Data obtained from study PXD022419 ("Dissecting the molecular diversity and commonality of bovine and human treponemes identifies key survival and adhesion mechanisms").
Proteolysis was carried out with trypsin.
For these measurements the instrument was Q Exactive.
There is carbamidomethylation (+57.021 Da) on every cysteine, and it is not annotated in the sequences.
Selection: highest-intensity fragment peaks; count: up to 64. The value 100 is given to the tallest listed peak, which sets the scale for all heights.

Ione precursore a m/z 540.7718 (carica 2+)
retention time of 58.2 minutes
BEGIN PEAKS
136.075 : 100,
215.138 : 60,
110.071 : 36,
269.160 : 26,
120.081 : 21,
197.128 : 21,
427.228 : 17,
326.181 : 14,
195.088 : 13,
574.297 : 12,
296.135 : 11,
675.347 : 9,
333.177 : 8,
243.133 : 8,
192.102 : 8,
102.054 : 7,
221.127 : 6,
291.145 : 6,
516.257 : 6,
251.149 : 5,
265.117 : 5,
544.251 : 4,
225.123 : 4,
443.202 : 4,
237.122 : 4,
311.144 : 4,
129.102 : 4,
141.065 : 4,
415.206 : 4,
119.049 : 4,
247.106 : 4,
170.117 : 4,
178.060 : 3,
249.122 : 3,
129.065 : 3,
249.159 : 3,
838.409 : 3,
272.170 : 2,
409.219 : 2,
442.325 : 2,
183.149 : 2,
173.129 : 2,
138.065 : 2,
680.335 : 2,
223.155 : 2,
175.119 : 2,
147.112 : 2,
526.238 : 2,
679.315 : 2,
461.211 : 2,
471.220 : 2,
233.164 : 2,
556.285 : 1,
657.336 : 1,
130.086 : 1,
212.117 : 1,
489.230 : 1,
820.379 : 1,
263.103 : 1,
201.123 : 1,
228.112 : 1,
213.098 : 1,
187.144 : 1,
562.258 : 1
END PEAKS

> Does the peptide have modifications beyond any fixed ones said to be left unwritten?
No, none to report.

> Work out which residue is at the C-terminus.
Leucine or isoleucine, i.e. L/I.

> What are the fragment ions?
  102.054 a1
  110.071 Imm-H
  120.081 Imm-F
  136.075 Imm-Y
  195.088 internal GH
  215.138 a2
  221.127 internal TF-28
  225.123 b2-18
  237.122 internal YT-28
  243.133 b2
  247.106 internal YT-18
  249.122 internal TF
  251.149 y2-18
  265.117 internal YT
  269.160 y2
  296.135 internal TGH
  326.181 y3
  409.219 y4-18
  427.228 y4
  443.202 internal FTGH
  489.230 b4-18
  556.285 y5-18
  574.297 y5
  657.336 y6-18
  675.347 y6
  838.409 y7

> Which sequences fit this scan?
ELYTFTGHL
ID confidence: secure

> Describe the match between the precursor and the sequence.
From the calculated m/z, 540.7717, an error of +0.3 ppm follows.

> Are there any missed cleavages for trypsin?
Count: 0.

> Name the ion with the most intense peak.
For m/z 136.075, the assignment is Imm-Y: the immonium ion of tyrosine.

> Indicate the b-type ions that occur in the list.
b2.